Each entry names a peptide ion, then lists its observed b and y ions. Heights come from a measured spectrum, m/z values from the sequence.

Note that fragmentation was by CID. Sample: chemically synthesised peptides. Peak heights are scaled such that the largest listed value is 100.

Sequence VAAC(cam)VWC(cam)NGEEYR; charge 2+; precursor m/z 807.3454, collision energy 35
    m=1113.442 h=100 "y8+"
    m=927.362 h=50 "y7+"
    m=722.293 h=28 "y11++"
    m=767.332 h=26 "y6+"
    m=1212.510 h=25 "y9+"
    m=687.328 h=21 "b6+"
    m=653.289 h=16 "y5+"
    m=501.249 h=14 "b5+"
    m=686.774 h=13 "y10++"
    m=467.225 h=12 "y3+"
    m=402.181 h=12 "b4+"
    m=338.182 h=11 "y2+"
    m=1276.509 h=8 "b11+"
    m=1372.541 h=8 "y10+"
    m=847.359 h=7 "b7+"
    m=1147.466 h=7 "b10+"
    m=596.267 h=6 "y4+"
    m=1439.572 h=6 "b12+"
    m=961.402 h=5 "b8+"
    m=757.811 h=5 "y12++"
    m=1443.578 h=3 "y11+"
    m=606.759 h=2 "y9++"
    m=557.225 h=2 "y8++"
    m=1018.423 h=1 "b9+"
    m=242.150 h=1 "b3+"
    m=464.185 h=1 "y7++"
    m=1514.615 h=1 "y12+"

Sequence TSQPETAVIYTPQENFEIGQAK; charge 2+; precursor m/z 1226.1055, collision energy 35
    m=1260.622 h=100 "y11+"
    m=1361.670 h=78 "y12+"
    m=1524.733 h=67 "y13+"
    m=1637.817 h=51 "y14+"
    m=1068.036 h=35 "y19++"
    m=1191.589 h=30 "b11+"
    m=1090.542 h=27 "b10+"
    m=927.478 h=20 "b9+"
    m=1736.885 h=18 "y15+"
    m=814.394 h=17 "b8+"
    m=1807.922 h=7 "y16+"
    m=1035.510 h=5 "y9+"
    m=1132.066 h=5 "y20++"
    m=403.230 h=5 "y4+"
    m=715.326 h=4 "b7+"
    m=1163.569 h=4 "y10+"
    m=792.425 h=4 "y7+"
    m=1175.582 h=4 "y21++"
    m=906.468 h=3 "y8+"
    m=1908.970 h=3 "y17+"
    m=645.357 h=3 "y6+"
    m=516.314 h=2 "y5+"
    m=1545.743 h=2 "b14+"
    m=1416.701 h=2 "b13+"
    m=644.289 h=2 "b6+"
    m=630.815 h=1 "y11++"
    m=1935.897 h=1 "b17+"
    m=1806.854 h=1 "b16+"
    m=681.338 h=1 "y12++"
    m=543.241 h=1 "b5+"
    m=819.412 h=1 "y14++"
    m=1659.786 h=1 "b15+"
    m=904.465 h=1 "y16++"
    m=1288.642 h=1 "b12+"
    m=346.208 h=1 "y3+"

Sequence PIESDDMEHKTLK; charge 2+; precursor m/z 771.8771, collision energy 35
    m=755.441 h=100 "y6+"
    m=666.809 h=66 "y11++"
    m=698.824 h=64 "b12++"
    m=657.273 h=56 "b6+"
    m=626.398 h=52 "y5+"
    m=642.282 h=35 "b11++"
    m=723.351 h=29 "y12++"
    m=1001.508 h=26 "y8+"
    m=1182.510 h=21 "b10+"
    m=1203.567 h=21 "y10+"
    m=602.287 h=19 "y10++"
    m=527.711 h=18 "b9++"
    m=427.219 h=16 "b4+"
    m=1396.641 h=15 "b12+"
    m=1332.610 h=14 "y11+"
    m=886.482 h=14 "y7+"
    m=340.187 h=14 "b3+"
    m=542.246 h=9 "b5+"
    m=1054.415 h=7 "b9+"
    m=361.245 h=7 "y3+"
    m=501.258 h=6 "y8++"
    m=1283.557 h=6 "b11+"
    m=1116.535 h=5 "y9+"
    m=788.313 h=5 "b7+"
    m=260.197 h=3 "y2+"
    m=917.356 h=3 "b8+"
    m=489.340 h=2 "y4+"
    m=378.224 h=1 "y6++"

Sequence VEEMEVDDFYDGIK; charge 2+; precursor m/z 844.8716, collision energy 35
    m=972.431 h=100 "y8+"
    m=1071.499 h=54 "y9+"
    m=1200.542 h=36 "y10+"
    m=618.244 h=25 "b5+"
    m=730.816 h=25 "y12++"
    m=1331.582 h=22 "y11+"
    m=717.312 h=22 "b6+"
    m=857.404 h=19 "y7+"
    m=742.377 h=17 "y6+"
    m=795.337 h=15 "y13++"
    m=947.366 h=14 "b8+"
    m=1542.630 h=14 "b13+"
    m=1460.625 h=13 "y12+"
    m=489.201 h=10 "b4+"
    m=595.309 h=10 "y5+"
    m=358.161 h=9 "b3+"
    m=317.218 h=7 "y3+"
    m=1257.498 h=7 "b10+"
    m=1372.525 h=5 "b11+"
    m=666.295 h=4 "y11++"
    m=432.245 h=4 "y4+"
    m=1429.546 h=3 "b12+"
    m=429.206 h=3 "y7++"
    m=536.253 h=1 "y9++"

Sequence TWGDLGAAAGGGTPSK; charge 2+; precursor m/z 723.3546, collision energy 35
    m=873.442 h=100 "y11+"
    m=1158.575 h=77 "y14+"
    m=603.310 h=56 "y7+"
    m=745.384 h=53 "y9+"
    m=674.347 h=48 "y8+"
    m=986.527 h=28 "y12+"
    m=331.198 h=28 "y3+"
    m=816.421 h=27 "y10+"
    m=288.134 h=22 "b2+"
    m=701.325 h=21 "b7+"
    m=1115.512 h=20 "b13+"
    m=843.400 h=19 "b9+"
    m=573.267 h=19 "b5+"
    m=772.362 h=18 "b8+"
    m=546.288 h=14 "y6+"
    m=460.183 h=14 "b4+"
    m=1101.553 h=10 "y13+"
    m=432.245 h=9 "y4+"
    m=630.288 h=9 "b6+"
    m=1014.464 h=6 "b12+"
    m=489.267 h=5 "y5+"
    m=900.421 h=4 "b10+"
    m=1299.596 h=3 "b15+"
    m=957.442 h=3 "b11+"
    m=345.156 h=3 "b3+"
    m=579.791 h=2 "y14++"
    m=234.145 h=2 "y2+"
    m=493.767 h=1 "y12++"
    m=551.280 h=1 "y13++"
    m=1212.564 h=1 "b14+"
    m=437.225 h=1 "y11++"
    m=373.196 h=1 "y9++"
    m=1344.654 h=1 "y15+"

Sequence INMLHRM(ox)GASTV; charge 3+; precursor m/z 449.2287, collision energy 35
    m=614.800 h=100 "b11++"
    m=437.714 h=66 "y8++"
    m=559.776 h=16 "y10++"
    m=616.797 h=14 "y11++"
    m=564.276 h=14 "b10++"
    m=434.225 h=5 "y5+"
    m=520.760 h=5 "b9++"
    m=228.134 h=2 "b2+"
    m=494.256 h=2 "y9++"
    m=581.260 h=1 "y6+"
    m=219.134 h=1 "y2+"
    m=383.213 h=1 "b6++"
    m=377.203 h=1 "y4+"
    m=359.175 h=1 "b3+"
    m=305.163 h=1 "b5++"
    m=369.184 h=1 "y7++"
    m=609.318 h=1 "b5+"
    m=485.241 h=1 "b8++"
    m=306.166 h=1 "y3+"
    m=765.419 h=1 "b6+"
    m=456.731 h=1 "b7++"
    m=472.259 h=1 "b4+"
    m=737.361 h=1 "y7+"
    m=874.420 h=1 "y8+"
    m=1127.545 h=1 "b10+"
    m=987.504 h=1 "y9+"
    m=1040.513 h=1 "b9+"

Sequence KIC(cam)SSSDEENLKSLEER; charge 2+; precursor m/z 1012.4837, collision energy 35
    m=891.894 h=100 "y15++"
    m=1246.627 h=96 "y10+"
    m=633.320 h=77 "y5+"
    m=948.436 h=66 "y16++"
    m=778.340 h=48 "b7+"
    m=761.415 h=44 "y6+"
    m=988.542 h=42 "y8+"
    m=1391.647 h=36 "b12+"
    m=1117.585 h=35 "y9+"
    m=1448.686 h=29 "y12+"
    m=1622.750 h=27 "y14+"
    m=874.499 h=26 "y7+"
    m=1263.552 h=24 "b11+"
    m=1361.654 h=21 "y11+"
    m=1535.718 h=21 "y13+"
    m=1720.806 h=18 "b15+"
    m=546.288 h=14 "y4+"
    m=1849.848 h=13 "b16+"
    m=1782.781 h=12 "y15+"
    m=1150.468 h=12 "b10+"
    m=907.383 h=11 "b8+"
    m=304.162 h=11 "y2+"
    m=1036.425 h=11 "b9+"
    m=1591.763 h=10 "b14+"
    m=433.204 h=8 "y3+"
    m=811.879 h=5 "y14++"
    m=768.363 h=5 "y13++"
    m=681.331 h=4 "y11++"
    m=576.281 h=3 "b5+"
    m=1478.679 h=3 "b13+"
    m=724.847 h=3 "y12++"
    m=623.817 h=3 "y10++"
    m=402.217 h=3 "b3+"
    m=489.249 h=3 "b4+"
    m=663.313 h=2 "b6+"
    m=1895.865 h=2 "y16+"
    m=925.428 h=2 "b16++"
    m=796.385 h=2 "b14++"
    m=632.280 h=1 "b11++"
    m=559.296 h=1 "y9++"
    m=696.327 h=1 "b12++"
    m=860.907 h=1 "b15++"
    m=454.195 h=1 "b8++"
    m=494.775 h=1 "y8++"

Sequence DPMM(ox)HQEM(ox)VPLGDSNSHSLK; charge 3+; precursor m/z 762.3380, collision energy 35
    m=577.794 h=100 "y11++"
    m=1154.580 h=53 "y11+"
    m=971.443 h=48 "y17++"
    m=944.443 h=45 "y9+"
    m=1131.427 h=38 "b9+"
    m=566.217 h=37 "b9++"
    m=699.796 h=31 "b12++"
    m=897.926 h=28 "y16++"
    m=614.743 h=27 "b10++"
    m=1069.951 h=26 "b19++"
    m=671.285 h=25 "b11++"
    m=1057.527 h=25 "y10+"
    m=1013.409 h=24 "b18++"
    m=857.847 h=24 "b15++"
    m=516.683 h=24 "b8++"
    m=887.422 h=23 "y8+"
    m=627.328 h=19 "y12++"
    m=1032.358 h=17 "b8+"
    m=529.267 h=16 "y10++"
    m=344.127 h=15 "b3+"
    m=772.395 h=14 "y7+"
    m=969.893 h=13 "b17++"
    m=901.363 h=12 "b16++"
    m=800.826 h=12 "b14++"
    m=484.288 h=11 "y4+"
    m=1036.964 h=11 "y18++"
    m=571.320 h=10 "y5+"
    m=472.725 h=10 "y9++"
    m=829.396 h=9 "y15++"
    m=1085.490 h=8 "y19++"
    m=1228.479 h=7 "b10+"
    m=491.163 h=7 "b4+"
    m=444.215 h=7 "y8++"
    m=386.701 h=6 "y7++"
    m=443.165 h=6 "b7++"
    m=347.229 h=6 "y3+"
    m=628.222 h=5 "b5+"
    m=343.185 h=5 "y6++"
    m=756.280 h=5 "b6+"
    m=286.164 h=3 "y5++"
    m=1341.564 h=2 "b11+"
    m=260.197 h=2 "y2+"
    m=242.648 h=2 "y4++"
    m=765.367 h=2 "y14++"
    m=1253.648 h=2 "y12+"
    m=1513.612 h=1 "b13+"
    m=1794.844 h=1 "y16+"
    m=1398.585 h=1 "b12+"
    m=213.087 h=1 "b2+"
    m=1400.684 h=1 "y13+"

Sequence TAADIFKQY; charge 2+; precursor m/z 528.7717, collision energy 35
    m=585.303 h=100 "y4+"
    m=875.462 h=97 "b8+"
    m=884.451 h=76 "y7+"
    m=472.240 h=59 "b5+"
    m=438.235 h=57 "y3+"
    m=747.404 h=37 "b7+"
    m=813.414 h=33 "y6+"
    m=182.081 h=33 "y1+"
    m=619.309 h=30 "b6+"
    m=359.156 h=26 "b4+"
    m=698.387 h=26 "y5+"
    m=173.092 h=25 "b2+"
    m=310.140 h=20 "y2+"
    m=293.155 h=16 "y4++"
    m=244.129 h=11 "b3+"
    m=442.729 h=10 "y7++"
    m=478.248 h=1 "y8++"
    m=955.488 h=1 "y8+"
    m=374.205 h=1 "b7++"
    m=349.697 h=1 "y5++"
    m=407.211 h=1 "y6++"